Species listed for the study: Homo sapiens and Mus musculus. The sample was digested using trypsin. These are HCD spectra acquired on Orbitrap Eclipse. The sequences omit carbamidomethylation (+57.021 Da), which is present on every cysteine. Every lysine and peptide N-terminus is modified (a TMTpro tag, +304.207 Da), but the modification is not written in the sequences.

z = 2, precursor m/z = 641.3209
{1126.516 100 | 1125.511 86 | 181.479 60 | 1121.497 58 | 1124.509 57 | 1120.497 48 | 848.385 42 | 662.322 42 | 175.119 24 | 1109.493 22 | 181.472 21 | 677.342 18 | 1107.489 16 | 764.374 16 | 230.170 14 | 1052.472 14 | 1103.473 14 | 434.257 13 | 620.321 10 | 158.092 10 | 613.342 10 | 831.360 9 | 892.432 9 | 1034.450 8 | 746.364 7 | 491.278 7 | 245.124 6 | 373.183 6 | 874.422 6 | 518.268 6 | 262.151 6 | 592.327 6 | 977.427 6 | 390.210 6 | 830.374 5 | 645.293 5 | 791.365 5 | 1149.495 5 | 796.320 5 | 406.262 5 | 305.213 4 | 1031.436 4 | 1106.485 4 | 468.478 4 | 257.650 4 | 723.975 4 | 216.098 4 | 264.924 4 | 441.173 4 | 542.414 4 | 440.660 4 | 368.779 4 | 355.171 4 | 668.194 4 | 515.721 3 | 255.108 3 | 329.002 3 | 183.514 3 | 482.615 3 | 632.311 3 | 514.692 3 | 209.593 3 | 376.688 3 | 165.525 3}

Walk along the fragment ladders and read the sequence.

At charge 2+, a precursor m/z of 641.3209 gives a neutral mass of 1280.627 Da.

The y series is read from the C-terminus and starts from water plus a proton (19.018):
y1 175.119: +156.101 = R
y2 262.151: +87.032 = S
y3 390.210: +128.059 = Q
y4 518.268: +128.058 = Q
y6 662.322: +144.054 = a gap, perhaps G + S
y7 791.365: +129.043 = E
y8 848.385: +57.020 = G
From the final y ion to the whole peptide (MH+): 433.25 = E with the terminal +304.21

Series: b; read from: N-terminus; start: a proton (1.007):
b1 434.257: +433.250 = E with the terminal +304.21
b2 491.278: +57.021 = G
b3 620.321: +129.043 = E
b4 677.342: +57.021 = G
b5 764.374: +87.032 = S
b6 892.432: +128.058 = Q
The last b ion falls 371.19 short of MH+ minus water, which corresponds to residues left unassigned

The matching sequence is EGEGSQQSR, which has a calculated mass of 1280.628 Da.

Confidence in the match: confident
Identified fragments: 175.119: y1, 262.151: y2, 390.210: y3, 518.268: y4, 662.322: y6, 791.365: y7, 848.385: y8, 434.257: b1, 491.278: b2, 620.321: b3, 677.342: b4, 764.374: b5, 892.432: b6, 158.092: y1-NH3, 245.124: y2-NH3, 373.183: y3-NH3, 645.293: y6-NH3, 830.374: y8-H2O, 831.360: y8-NH3, 746.364: b5-H2O, 874.422: b6-H2O, 406.262: a1, 592.327: a3, 632.311: precursor-H2O++, 305.213: cleaved tag